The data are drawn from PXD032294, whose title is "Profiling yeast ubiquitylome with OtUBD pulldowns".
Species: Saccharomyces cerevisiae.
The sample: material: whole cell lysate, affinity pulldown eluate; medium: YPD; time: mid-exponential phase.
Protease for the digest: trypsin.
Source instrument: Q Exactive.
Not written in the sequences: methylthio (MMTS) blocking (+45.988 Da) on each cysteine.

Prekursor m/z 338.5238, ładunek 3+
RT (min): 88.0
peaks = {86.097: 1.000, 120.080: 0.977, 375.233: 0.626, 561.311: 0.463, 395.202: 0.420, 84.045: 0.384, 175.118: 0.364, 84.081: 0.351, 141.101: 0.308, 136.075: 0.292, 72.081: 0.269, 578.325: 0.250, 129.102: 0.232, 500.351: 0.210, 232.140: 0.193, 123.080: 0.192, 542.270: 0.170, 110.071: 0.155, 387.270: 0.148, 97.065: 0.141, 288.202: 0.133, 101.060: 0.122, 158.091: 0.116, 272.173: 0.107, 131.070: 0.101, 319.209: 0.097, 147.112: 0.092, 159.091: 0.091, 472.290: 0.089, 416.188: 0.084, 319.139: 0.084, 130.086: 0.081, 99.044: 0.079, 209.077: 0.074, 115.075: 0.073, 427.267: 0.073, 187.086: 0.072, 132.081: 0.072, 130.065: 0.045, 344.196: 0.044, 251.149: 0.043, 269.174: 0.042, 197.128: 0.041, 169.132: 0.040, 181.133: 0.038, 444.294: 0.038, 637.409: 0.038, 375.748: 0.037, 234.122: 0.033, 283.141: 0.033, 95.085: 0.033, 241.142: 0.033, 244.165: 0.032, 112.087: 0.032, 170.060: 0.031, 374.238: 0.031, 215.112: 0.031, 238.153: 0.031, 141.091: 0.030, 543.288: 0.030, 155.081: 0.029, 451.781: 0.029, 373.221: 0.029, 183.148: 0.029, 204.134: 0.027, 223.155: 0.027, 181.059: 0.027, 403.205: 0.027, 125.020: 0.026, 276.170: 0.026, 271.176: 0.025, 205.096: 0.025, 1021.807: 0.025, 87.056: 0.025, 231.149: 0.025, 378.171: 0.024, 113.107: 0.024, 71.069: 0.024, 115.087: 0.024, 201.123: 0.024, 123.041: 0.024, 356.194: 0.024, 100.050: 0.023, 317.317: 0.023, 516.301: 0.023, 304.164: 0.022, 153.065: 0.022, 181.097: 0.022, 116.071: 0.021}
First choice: KFPVFYGR, probability 0.99
Error: +0.1 ppm
Intensity explained: 34%
Protein match: Medium-chain fatty acid ethyl ester synthase/esterase 2 (EHT1, P38295)
Taxon: Saccharomyces cerevisiae
Measured neutral mass: 1012.550 Da
Labelled peaks: {"Imm-V": 72.081, "Imm-K-NH3": 84.081, "Imm-R-NH3": 112.087, "Imm-F": 120.080, "Imm-Y": 136.075, "y1-NH3+": 158.091, "y1+": 175.118, "y2-NH3+": 215.112, "y2+": 232.140, "b2+": 276.170, "FPV internal": 344.196, "b3-NH3+": 356.194, "b3+": 373.221, "y3-NH3+": 378.171, "y3+": 395.202, "a4+": 444.294, "b4+": 472.290, "y4+": 542.270}